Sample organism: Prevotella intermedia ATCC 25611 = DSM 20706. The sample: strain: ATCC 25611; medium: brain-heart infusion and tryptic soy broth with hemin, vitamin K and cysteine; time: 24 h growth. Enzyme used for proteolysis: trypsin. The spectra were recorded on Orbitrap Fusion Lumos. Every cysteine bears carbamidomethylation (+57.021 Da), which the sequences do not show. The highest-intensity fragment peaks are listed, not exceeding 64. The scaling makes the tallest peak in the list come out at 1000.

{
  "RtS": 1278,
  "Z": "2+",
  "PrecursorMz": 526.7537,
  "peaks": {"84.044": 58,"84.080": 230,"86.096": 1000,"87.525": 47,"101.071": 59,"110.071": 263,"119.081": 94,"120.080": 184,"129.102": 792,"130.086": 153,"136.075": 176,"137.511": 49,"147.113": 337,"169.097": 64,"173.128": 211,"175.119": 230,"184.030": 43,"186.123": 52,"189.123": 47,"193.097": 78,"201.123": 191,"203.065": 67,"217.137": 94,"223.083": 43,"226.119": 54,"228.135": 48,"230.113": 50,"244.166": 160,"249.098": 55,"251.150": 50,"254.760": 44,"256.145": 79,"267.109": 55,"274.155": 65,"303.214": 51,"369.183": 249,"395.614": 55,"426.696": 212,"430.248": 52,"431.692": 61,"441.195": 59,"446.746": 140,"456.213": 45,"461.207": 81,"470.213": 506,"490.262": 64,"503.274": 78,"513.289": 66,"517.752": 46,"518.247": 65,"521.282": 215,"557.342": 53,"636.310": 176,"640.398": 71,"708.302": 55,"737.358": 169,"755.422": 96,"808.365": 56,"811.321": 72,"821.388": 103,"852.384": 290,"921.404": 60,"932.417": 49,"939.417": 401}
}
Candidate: ISDTDW(diox)RK - highly likely, 90%
PTMs: dioxidation on W6 | Error: -0.6 ppm | Share of listed intensity explained: 62% | Bond coverage: 7 of 7 | Neutral mass: 1051.493 Da | Stretches of unproven order: none
Fragment matches: 147.113 [y1] | 303.214 [y2] | 521.282 [y3] | 636.310 [y4] | 737.358 [y5] | 369.183 [y5^2] | 852.384 [y6] | 426.696 [y6^2] | 939.417 [y7] | 470.213 [y7^2] | 201.123 [b2] | 129.102 [y1-H2O] | 130.086 [y1-NH3] | 503.274 [y3-H2O] | 921.404 [y7-H2O] | 461.207 [y7-H2O^2] | 173.128 [a2] | 517.752 [precursor-H2O^2] | 203.065 [SD internal] | 84.080 [immonium K-NH3] | 86.096 [immonium L/I]